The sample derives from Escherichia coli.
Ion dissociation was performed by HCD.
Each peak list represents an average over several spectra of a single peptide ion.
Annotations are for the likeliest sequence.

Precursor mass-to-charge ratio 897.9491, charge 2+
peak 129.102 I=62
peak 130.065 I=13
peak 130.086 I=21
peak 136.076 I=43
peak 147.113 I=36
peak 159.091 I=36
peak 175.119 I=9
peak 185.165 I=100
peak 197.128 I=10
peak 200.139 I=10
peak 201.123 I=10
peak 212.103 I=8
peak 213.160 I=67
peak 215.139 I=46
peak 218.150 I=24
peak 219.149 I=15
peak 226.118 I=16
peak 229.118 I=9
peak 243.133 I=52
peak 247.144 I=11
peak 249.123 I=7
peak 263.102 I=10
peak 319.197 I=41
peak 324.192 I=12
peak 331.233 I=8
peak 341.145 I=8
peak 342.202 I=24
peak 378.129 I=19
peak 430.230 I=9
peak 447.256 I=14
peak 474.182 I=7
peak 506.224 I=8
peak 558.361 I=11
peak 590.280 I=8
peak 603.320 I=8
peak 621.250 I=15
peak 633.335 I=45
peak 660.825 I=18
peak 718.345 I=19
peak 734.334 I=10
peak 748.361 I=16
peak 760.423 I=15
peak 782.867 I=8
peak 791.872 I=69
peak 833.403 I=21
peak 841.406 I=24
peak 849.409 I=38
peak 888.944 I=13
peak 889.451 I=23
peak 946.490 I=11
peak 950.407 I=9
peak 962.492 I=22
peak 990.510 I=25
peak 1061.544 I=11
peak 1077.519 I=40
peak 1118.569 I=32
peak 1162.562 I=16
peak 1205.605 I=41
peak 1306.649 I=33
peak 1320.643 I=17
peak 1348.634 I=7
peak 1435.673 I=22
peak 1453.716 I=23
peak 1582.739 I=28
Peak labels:
m/z 185.165: a2+
m/z 791.872: y13++
m/z 213.160: b2+
m/z 129.102: y1-H2O+
m/z 215.139: int(IT)
m/z 633.335: y5+
m/z 319.197: y3+
m/z 1205.605: y10+
m/z 1077.519: y9+
m/z 849.409: y7+
m/z 159.091: imm. W
m/z 147.113: y1+
m/z 1582.739: y13+
m/z 218.150: y2+
m/z 841.406: y14++
m/z 889.451: parent-H2O++ iso1
m/z 962.492: y8+
m/z 1435.673: y12+
m/z 833.403: b7+
m/z 130.086: y1-NH3+
m/z 378.129: int(FDD)
m/z 660.825: y11++
m/z 1320.643: y11+
m/z 1162.562: b10+
m/z 748.361: y6+
m/z 219.149: int(VF-CO)
m/z 447.256: y4+
m/z 888.944: parent-H2O++
m/z 247.144: int(VF)
m/z 946.490: b8+
m/z 201.123: y2-NH3+
m/z 197.128: int(IT-H2O)
m/z 200.139: y2-H2O+
m/z 263.102: int(FD)
m/z 430.230: y4-NH3+
m/z 229.118: int(DI)
m/z 590.280: b5+
m/z 506.224: int(FDDK)
m/z 782.867: y13-H2O++
m/z 474.182: int(DDKD)
m/z 1348.634: b11+
Leading candidate: IVFDDKDITDWQTAK, confident
PTMs: none | Calculated monoisotopic mass: 1793.8836 Da | Intensity explained: 72% | Cleavages seen: 14 of 14 | Source protein: High-affinity branched-chain amino acid transport ATP-binding protein LivF (livF, P22731) | Location: 62-76 | Order not shown by the fragments: none